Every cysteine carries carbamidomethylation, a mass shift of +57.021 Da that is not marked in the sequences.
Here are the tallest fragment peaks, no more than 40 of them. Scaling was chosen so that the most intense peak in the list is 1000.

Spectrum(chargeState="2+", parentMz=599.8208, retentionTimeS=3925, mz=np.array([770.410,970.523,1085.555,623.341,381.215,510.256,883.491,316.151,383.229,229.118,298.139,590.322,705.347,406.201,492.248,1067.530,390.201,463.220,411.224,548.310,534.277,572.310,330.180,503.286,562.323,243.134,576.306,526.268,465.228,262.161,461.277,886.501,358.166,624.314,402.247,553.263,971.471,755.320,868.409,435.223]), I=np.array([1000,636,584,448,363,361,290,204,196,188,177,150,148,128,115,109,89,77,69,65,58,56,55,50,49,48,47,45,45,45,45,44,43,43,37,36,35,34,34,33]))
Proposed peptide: IDSLFLEYAK
ID confidence: near certain
Modified residues: none; Molecular formula: C57H87N11O17; Cleavages seen: 7 of 9; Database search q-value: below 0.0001
Fragment annotation: 229.118 b2+ | 243.134 internal LE | 298.139 b3-H2O+ | 316.151 b3+ | 381.215 y3+ | 390.201 internal FLE | 406.201 internal LEY | 411.224 b4-H2O+ | 461.277 internal SLFL | 463.220 internal DSLF | 492.248 y4-H2O+ | 503.286 internal LFLE | 510.256 y4+ | 534.277 y9-H2O++ | 548.310 a5+ | 553.263 internal FLEY | 576.306 b5+ | 623.341 y5+ | 770.410 y6+ | 883.491 y7+ | 970.523 y8+ | 1067.530 y9-H2O+ | 1085.555 y9+

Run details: Biological source: Adineta vaga. Sample conditions: material: whole animal soluble protein extract. Digestion protease: trypsin. Data acquired on timsTOF Pro.